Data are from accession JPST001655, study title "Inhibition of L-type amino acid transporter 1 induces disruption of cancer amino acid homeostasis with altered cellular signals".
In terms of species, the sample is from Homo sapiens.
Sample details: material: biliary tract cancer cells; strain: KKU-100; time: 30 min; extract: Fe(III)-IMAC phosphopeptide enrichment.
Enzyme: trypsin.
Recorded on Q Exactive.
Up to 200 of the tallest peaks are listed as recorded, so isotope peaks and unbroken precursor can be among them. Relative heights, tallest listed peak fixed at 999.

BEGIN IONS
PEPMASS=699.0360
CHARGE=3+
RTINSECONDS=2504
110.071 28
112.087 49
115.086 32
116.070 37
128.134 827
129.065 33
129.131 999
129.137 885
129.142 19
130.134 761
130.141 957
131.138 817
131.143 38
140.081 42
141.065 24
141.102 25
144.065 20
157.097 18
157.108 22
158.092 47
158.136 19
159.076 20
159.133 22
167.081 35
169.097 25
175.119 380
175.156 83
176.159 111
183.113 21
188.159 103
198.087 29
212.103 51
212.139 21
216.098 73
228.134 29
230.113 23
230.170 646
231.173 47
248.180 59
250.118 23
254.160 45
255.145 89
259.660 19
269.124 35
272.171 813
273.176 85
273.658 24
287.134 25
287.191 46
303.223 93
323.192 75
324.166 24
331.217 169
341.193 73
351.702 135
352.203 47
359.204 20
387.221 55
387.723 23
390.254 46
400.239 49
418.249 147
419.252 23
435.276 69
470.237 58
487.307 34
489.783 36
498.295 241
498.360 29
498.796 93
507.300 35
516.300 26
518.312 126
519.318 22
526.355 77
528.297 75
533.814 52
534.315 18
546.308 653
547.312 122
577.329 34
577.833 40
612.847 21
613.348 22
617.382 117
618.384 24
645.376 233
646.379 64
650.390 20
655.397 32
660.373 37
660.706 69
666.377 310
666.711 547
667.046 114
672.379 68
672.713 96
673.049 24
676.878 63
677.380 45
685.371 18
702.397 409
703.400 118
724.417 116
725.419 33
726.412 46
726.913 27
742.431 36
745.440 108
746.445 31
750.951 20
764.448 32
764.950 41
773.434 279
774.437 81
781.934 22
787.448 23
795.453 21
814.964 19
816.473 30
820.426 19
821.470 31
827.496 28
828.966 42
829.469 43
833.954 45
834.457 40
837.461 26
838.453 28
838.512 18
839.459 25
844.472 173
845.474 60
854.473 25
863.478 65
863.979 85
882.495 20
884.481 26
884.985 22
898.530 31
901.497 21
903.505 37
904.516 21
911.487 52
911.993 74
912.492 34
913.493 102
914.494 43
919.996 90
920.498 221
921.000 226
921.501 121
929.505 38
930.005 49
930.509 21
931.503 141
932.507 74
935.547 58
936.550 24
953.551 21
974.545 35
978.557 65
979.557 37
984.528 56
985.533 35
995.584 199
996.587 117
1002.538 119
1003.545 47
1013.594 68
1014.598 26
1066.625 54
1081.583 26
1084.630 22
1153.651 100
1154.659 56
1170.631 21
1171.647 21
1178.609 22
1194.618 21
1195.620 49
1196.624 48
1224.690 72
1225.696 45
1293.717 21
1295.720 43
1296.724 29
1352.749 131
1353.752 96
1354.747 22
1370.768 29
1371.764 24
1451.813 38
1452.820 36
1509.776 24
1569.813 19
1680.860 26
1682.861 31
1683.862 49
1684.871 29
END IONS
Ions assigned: y1 +R 175.119, y2 +P 272.171, b1 +[TMT6plex]-T 331.217, b2 +S 418.249, b3 +Q 546.308, b4 +V 645.376, b5 +G 702.397, b6 +A 773.434, b7 +A 844.472, b8 +S 931.503, b9 +A 1002.538, b11 +PA 1170.631, b12++ +K[TMT6plex] 764.448, b13++ +E 828.966, y1-H2O 157.108, y1-NH3 158.092, y2-H2O 254.160, y2-NH3 255.145, y3-H3PO4 341.193, y4-H3PO4 470.237, y5-H3PO4 827.496, y6-H3PO4 898.530, y7-H3PO4 995.584, y7-H3PO4++ 498.295, y8-H3PO4 1066.625, y8-H3PO4++ 533.814, y9-H3PO4 1153.651, y9-H3PO4++ 577.329, y10-H3PO4 1224.690, y10-H3PO4++ 612.847, y11-H3PO4 1295.720, y12-H3PO4 1352.749, y12-H3PO4++ 676.878, y13-H3PO4 1451.813, y13-H3PO4++ 726.412, y15-H3PO4++ 833.954, b2-H2O 400.239, b3-H2O 528.297, b5-NH3 685.371, b8-H2O 913.493, b9-H2O 984.528, b10-H2O 1081.583, b14-H3PO4++ 863.478, a1 303.223, a2 390.254, a3 518.312, a4 617.382, a6 745.440, a7 816.473, a8 903.505, a9 974.545, precursor-H3PO4+++ 666.377, internal GA 129.065, internal AS-H2O 141.065, internal AP-CO 141.102, internal VG 157.097, internal AS 159.076, internal AP 169.097, internal SQ-H2O 198.087, internal AAS-H2O 212.103, internal SQ 216.098, internal QV 228.134, internal AAS 230.113, internal GAAS 287.134, internal K[TMT6plex]E 487.307, internal PAK[TMT6plex] 526.355, internal PAK[TMT6plex]E 655.397, imm(R-NH3) 112.087, cleaved tag 230.170, reporter 128.134, reporter 129.131, reporter 129.137, reporter 129.142, reporter 130.134, reporter 130.141, reporter 131.138, reporter 131.143, cleaved tag iso1 231.173, y2 iso1 273.176, b2 iso1 419.252, y7-H3PO4++ iso1 498.796, a3 iso1 519.318, y8-H3PO4++ iso1 534.315, b3 iso1 547.312, y9-H3PO4++ iso1 577.833, y10-H3PO4++ iso1 613.348, a4 iso1 618.384, b4 iso1 646.379, precursor-H3PO4+++ iso1 666.711, precursor-H3PO4+++ iso2 667.046, y12-H3PO4++ iso1 677.380, b5 iso1 703.400, y13-H3PO4++ iso1 726.913, a6 iso1 746.445, b12++ iso1 764.950, b6 iso1 774.437, b13++ iso1 829.469, y15-H3PO4++ iso1 834.457, b7 iso1 845.474, b14-H3PO4++ iso1 863.979, a8 iso1 904.516, b8-H2O iso1 914.494, b8 iso1 932.507, b9-H2O iso1 985.533, y7-H3PO4 iso1 996.587, b9 iso1 1003.545, y9-H3PO4 iso1 1154.659, y10-H3PO4 iso1 1225.696, y11-H3PO4 iso1 1296.724, y12-H3PO4 iso1 1353.752, y12-H3PO4 iso2 1354.747, y13-H3PO4 iso1 1452.820
Match: [TMT6plex]-TSQVGAASAPAK[TMT6plex]ES[Phospho]PR
Confidence: confident
Modifications: a TMT 6/10/11-plex tag on the N-terminus, a TMT 6/10/11-plex tag on K12 and phosphorylation on S14; Chemical formula: C80[13C]8H150N23[15N]2O31P; Calculated mass: 2094.0876 Da; Share of listed intensity explained: 80%; Cleavages seen: 14 of 15; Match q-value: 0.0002; From protein: Treacle protein (TCOF1, Q13428); Measured neutral mass: 2094.086 Da; Order not fixed by the main ion series: P10-A11